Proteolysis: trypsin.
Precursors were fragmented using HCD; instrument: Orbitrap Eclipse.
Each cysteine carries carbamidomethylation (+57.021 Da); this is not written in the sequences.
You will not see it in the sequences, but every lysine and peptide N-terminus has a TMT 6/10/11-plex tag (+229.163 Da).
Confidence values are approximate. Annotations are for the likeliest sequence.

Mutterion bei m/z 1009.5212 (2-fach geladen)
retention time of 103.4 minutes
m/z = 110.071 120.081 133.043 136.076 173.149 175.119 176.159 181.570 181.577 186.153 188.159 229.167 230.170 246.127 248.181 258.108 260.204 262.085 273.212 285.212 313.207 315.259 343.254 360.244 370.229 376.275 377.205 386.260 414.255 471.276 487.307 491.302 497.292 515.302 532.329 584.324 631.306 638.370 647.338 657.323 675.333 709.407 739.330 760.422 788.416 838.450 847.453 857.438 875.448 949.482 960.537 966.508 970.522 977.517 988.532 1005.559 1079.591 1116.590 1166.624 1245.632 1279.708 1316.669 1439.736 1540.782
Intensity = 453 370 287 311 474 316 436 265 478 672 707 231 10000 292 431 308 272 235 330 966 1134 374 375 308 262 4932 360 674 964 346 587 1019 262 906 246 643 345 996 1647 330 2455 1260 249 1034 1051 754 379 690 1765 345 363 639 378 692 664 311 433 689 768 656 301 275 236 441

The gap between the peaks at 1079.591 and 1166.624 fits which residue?
The gap is 87.033, which matches serine (S), residue mass 87.032.

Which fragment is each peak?
- 376.275: y1 +K
- 491.302: y2 +D
- 638.370: y3 +F
- 709.407: y4 +A
- 838.450: y5 +E
- 966.508: y6 +Q
- 1079.591: y7 +L
- 1166.624: y8 +S
- 1279.708: y9 +I
- 1439.736: y10 +C
- 1540.782: y11 +T
- 377.205: b1 +M[Oxidation]
- 739.330: b4 +TTC
- 949.482: y6-NH3
- 414.255: b2-CH4SO
- 515.302: b3-CH4SO
- 675.333: b4-CH4SO
- 788.416: b5-CH4SO
- 875.448: b6-CH4SO
- 988.532: b7-CH4SO
- 1116.590: b8-CH4SO
- 1245.632: b9-CH4SO
- 1316.669: b10-CH4SO
- 977.517: p-CH4SO(2+)
- 120.081: Imm-F
- 133.043: Imm-C(cam)
- 230.170: tag ion

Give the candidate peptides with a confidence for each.
M[Oxidation]TTCISLQEAFDK (confidence 0.99)

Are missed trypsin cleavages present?
No missed sites.

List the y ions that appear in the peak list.
y1, y2, y3, y4, y5, y6, y7, y8, y9, y10 and y11.

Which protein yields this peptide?
WD repeat-containing protein 7 (Wdr7, Q920I9), residues 373 to 385.

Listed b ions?
b1 and b4.